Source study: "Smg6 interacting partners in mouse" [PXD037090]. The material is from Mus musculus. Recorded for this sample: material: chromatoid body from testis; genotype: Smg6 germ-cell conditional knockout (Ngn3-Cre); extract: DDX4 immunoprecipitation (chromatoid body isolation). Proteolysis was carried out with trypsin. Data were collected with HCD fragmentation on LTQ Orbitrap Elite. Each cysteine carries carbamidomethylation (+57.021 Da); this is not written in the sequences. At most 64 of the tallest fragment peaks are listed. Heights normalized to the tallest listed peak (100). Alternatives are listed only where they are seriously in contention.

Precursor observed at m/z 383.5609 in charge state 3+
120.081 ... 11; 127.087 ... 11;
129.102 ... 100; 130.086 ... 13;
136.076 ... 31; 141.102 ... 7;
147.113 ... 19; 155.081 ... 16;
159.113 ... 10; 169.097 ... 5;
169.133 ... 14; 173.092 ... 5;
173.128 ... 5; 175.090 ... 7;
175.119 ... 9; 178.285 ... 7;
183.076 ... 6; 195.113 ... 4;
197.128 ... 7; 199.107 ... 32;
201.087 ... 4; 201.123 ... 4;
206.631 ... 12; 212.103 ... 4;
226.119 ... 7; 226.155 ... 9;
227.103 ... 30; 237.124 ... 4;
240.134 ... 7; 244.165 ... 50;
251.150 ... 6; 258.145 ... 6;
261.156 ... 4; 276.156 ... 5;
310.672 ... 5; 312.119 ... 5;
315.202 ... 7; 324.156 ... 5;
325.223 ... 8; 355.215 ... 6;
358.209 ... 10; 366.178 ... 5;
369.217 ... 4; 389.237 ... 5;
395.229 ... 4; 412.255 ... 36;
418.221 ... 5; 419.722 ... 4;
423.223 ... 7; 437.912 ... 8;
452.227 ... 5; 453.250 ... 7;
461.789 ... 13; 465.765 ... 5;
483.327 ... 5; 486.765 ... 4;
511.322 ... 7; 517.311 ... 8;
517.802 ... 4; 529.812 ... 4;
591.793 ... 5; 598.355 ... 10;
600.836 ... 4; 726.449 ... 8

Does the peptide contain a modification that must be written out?
No reportable modification.

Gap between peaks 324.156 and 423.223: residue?
Spacing 99.067 -> valine (V), residue mass 99.068.

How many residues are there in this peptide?
Residues: 11.

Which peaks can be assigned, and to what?
- y1-18, 129.102
- y1-17, 130.086
- int(PA-28), 141.102
- y1, 147.113
- int(PA), 169.097
- int(PV-28), 169.133
- int(PV), 197.128
- a2, 199.107
- y4^2, 206.631
- y2-18, 226.155
- b2, 227.103
- y2, 244.165
- b6-18^2, 310.672
- y3, 315.202
- b3, 324.156
- int(PVK), 325.223
- y7-17^2, 355.215
- b7^2, 369.217
- y4-17, 395.229
- y4, 412.255
- b4, 423.223
- y9^2, 461.789
- y5, 511.322
- y10-17^2, 517.802
- y6, 598.355
- y7, 726.449

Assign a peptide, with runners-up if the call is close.
PEPVKSVPAPK (prob. 0.99)

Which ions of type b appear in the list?
b2, b3, b4 and b7.

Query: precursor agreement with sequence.
Using the theoretical m/z of 383.5606, one obtains an error of +0.7 ppm.